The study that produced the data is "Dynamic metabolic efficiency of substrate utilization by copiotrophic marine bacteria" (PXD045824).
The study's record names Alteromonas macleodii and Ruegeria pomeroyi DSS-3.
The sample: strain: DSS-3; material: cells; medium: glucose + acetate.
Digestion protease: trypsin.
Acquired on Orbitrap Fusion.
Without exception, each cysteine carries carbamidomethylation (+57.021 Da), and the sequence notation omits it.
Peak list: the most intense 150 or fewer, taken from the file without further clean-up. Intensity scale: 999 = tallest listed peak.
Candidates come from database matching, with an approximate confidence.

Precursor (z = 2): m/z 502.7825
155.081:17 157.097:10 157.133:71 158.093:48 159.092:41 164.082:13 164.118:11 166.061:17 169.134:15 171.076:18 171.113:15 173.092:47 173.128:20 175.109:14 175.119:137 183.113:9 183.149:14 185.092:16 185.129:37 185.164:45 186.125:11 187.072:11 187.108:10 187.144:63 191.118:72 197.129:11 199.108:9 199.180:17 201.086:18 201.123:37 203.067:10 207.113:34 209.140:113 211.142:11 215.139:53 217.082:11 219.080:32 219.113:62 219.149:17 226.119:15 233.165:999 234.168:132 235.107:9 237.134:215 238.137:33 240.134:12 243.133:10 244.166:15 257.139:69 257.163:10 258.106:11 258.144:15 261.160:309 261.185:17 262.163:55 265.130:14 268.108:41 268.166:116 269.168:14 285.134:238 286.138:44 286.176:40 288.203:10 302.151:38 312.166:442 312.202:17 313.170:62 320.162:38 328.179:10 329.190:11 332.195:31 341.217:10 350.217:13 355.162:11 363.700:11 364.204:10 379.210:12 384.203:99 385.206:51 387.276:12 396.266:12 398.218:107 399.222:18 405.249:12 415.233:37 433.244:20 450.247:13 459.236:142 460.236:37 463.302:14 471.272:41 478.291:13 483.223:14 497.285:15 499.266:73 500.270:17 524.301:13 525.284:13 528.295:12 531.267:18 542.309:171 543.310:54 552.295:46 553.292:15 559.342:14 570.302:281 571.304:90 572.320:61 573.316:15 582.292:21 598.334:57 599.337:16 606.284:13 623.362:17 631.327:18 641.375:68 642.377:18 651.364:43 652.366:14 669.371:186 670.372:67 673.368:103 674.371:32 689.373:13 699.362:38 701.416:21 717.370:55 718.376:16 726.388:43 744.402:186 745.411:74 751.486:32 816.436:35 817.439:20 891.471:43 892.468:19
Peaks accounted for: y2 175.11; y3 312.17; y4 459.24; y5 572.32; y6 673.37; y7 744.40; y8 891.47; b2 261.16; b3 332.20; b4 433.24; y2-H2O 157.10; y6-H2O++ 328.18; y7-H2O 726.39; y7-H2O++ 363.70; b4-H2O 415.23; a2 233.17; a4 405.25; internal ATL-H2O 268.17; internal ATL 286.18; internal FAT-H2O 302.15; internal FAT 320.16; internal FHV 384.20; internal LFH 398.22; internal LFHV 497.29; internal TLFH 499.27; a2 M+1 234.17; b2 M+1 262.16; internal ATL-H2O M+1 269.17; y3 M+1 313.17; y7-H2O++ M+1 364.20; internal FHV M+1 385.21; internal LFH M+1 399.22; y4 M+1 460.24; internal TLFH M+1 500.27; y6 M+1 674.37; y7 M+1 745.41; y8 M+1 892.47
First choice: LFATLFHVG, near certain
Mass error: +1.3 ppm; Matched intensity: 49%; Bonds covered: 7 of 8; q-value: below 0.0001; Source protein: GTP cyclohydrolase FolE2 (folE2, Q5LTR1); Location: 359-367; Species: Ruegeria pomeroyi; Observed mass: 1003.550 Da; Order not shown by the fragments: V8-G9